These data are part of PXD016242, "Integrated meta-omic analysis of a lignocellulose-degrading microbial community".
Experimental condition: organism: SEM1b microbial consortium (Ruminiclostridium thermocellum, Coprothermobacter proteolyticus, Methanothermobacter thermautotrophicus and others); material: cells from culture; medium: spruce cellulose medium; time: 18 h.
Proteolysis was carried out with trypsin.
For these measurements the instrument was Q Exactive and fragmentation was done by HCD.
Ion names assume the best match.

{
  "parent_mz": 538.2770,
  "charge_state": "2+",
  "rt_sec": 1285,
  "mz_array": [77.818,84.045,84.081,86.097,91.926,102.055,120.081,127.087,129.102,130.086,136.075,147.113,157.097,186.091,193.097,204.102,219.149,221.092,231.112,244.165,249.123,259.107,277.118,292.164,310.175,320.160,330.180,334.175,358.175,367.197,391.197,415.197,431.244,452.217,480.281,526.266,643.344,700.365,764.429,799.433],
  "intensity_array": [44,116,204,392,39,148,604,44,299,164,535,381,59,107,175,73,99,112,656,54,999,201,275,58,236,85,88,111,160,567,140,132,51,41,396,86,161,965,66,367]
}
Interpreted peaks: y1 +K 147.113 | y2 +Y 310.175 | y3 +G 367.197 | y4 +L 480.281 | y5 +Y 643.344 | y6 +G 700.365 | y7 +V 799.433 | b2 +EF 277.118 | y1-H2O 129.102 | y1-NH3 130.086 | y2-H2O 292.164 | b2-H2O 259.107 | b3-H2O 358.175 | b4-H2O 415.197 | a1 102.055 | a2 249.123 | int. VG 157.097 | int. GY-CO 193.097 | int. GY 221.092 | int. VGY 320.160 | int. GYL 334.175 | int. GYLG 391.197 | immonium E-H2O 84.045 | immonium K-NH3 84.081 | immonium L/I 86.097 | immonium F 120.081 | immonium Y 136.075
What it could be:
1. EFVGYLGYK: high
Monoisotopic mass: 1074.5386 Da
Precursor mass error: +0.8 ppm
Bond coverage: 7 of 8
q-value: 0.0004
Source protein: Metal-dependent carboxypeptidase (ctaQ, B5Y9R3)
Residues: 135-143
Order taken from the database: E1-F2